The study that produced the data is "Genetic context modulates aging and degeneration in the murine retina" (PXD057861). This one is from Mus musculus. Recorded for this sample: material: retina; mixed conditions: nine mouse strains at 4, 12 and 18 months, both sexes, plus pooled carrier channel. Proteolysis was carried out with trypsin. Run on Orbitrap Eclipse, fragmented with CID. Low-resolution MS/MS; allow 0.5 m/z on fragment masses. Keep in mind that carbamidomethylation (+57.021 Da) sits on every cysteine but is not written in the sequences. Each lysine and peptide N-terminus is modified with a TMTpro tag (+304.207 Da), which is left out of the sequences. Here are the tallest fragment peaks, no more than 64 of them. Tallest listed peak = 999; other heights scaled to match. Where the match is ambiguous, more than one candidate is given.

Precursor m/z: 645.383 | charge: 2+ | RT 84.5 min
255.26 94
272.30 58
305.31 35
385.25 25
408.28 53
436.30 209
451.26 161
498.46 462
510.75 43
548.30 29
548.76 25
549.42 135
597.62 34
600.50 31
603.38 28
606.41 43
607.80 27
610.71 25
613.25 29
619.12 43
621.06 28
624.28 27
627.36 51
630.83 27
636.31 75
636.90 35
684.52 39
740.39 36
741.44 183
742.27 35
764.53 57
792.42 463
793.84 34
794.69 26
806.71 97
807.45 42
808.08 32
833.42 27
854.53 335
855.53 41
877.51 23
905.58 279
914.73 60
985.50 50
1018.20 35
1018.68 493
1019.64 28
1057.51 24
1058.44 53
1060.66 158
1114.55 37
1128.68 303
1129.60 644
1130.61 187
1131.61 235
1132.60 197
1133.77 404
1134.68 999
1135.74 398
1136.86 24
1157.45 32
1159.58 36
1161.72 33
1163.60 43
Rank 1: MLGGEIIPR 99%
Elemental formula: C51[13C]7H101N13[15N]2O15S; Calculated monoisotopic mass: 1288.7498 Da; Species: Mus musculus
Labelled peaks: 272.30 = y2, 385.25 = y3, 498.46 = y4, 627.36 = y5, 684.52 = y6, 741.44 = y7, 854.53 = y8, 436.30 = b1, 549.42 = b2, 606.41 = b3, 792.42 = b5, 905.58 = b6, 1018.68 = b7, 255.26 = y2-NH3, 408.28 = a1, 764.53 = a5, 742.27 = y7 isotope, 855.53 = y8 isotope, 1019.64 = b7 isotope